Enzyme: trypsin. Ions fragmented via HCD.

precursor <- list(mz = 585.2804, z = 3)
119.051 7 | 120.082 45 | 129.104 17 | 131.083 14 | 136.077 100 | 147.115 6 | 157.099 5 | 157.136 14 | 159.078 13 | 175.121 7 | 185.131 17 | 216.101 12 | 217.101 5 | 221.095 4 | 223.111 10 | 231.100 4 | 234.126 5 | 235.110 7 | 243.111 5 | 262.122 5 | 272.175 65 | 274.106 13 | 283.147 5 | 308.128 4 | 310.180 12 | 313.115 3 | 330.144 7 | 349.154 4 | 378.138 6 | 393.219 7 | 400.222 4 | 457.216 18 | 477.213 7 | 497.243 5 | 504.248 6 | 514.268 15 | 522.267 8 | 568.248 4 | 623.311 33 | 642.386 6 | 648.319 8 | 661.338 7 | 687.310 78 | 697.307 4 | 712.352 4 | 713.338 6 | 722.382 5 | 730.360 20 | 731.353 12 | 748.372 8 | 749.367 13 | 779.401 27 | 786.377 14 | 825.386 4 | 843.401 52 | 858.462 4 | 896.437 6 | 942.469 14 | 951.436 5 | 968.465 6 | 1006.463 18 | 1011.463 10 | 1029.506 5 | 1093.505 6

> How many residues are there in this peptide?
15 residues.

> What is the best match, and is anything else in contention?
LASQNFSYGVTEM[Oxidation]YK
Conf.: 0.99

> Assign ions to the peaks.
136.077 (immonium Y); 687.310 (y5); 843.401 (y7); 120.082 (immonium F); 623.311 (y5-CH4SO); 779.401 (y7-CH4SO); 730.360 (b7-H2O); 457.216 (y3); 1006.463 (y8); 129.104 (y1-H2O); 185.131 (b2); 514.268 (b5); 942.469 (y8-CH4SO); 131.083 (internal-AS-CO); 157.136 (a2); 786.377 (y6); 159.078 (internal-AS); 216.101 (internal-SQ); 310.180 (y2); 748.372 (b7); 330.144 (internal-SQN); 661.338 (b6); 477.213 (internal-SQNF); 235.110 (internal-FS); 393.219 (y3-CH4SO); 147.115 (y1); 378.138 (internal-TEM[Oxidation]); 968.465 (b9); 1093.505 (y9); 722.382 (y6-CH4SO); 157.099 (internal-GV); 497.243 (b5-NH3); 1029.506 (y9-CH4SO); 243.111 (internal-QN); 951.436 (b9-NH3); 234.126 (internal-NF-CO); 262.122 (internal-NF); 217.101 (internal-FS-H2O); 568.248 (y4-H2O); 349.154 (internal-NFS); 400.222 (b4); 825.386 (y7-H2O); 221.095 (internal-YG); 308.128 (internal-SYG); 231.100 (internal-TE)

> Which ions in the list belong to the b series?
b2, b4, b5, b6, b7 and b9.

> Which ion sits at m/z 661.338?
The m/z 661.338 peak is b6, meaning the first 6 residues (LASQNF), charge 1+.

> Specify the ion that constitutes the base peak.
The ion immonium Y gives the peak at m/z 136.077; it corresponds to the immonium ion of tyrosine.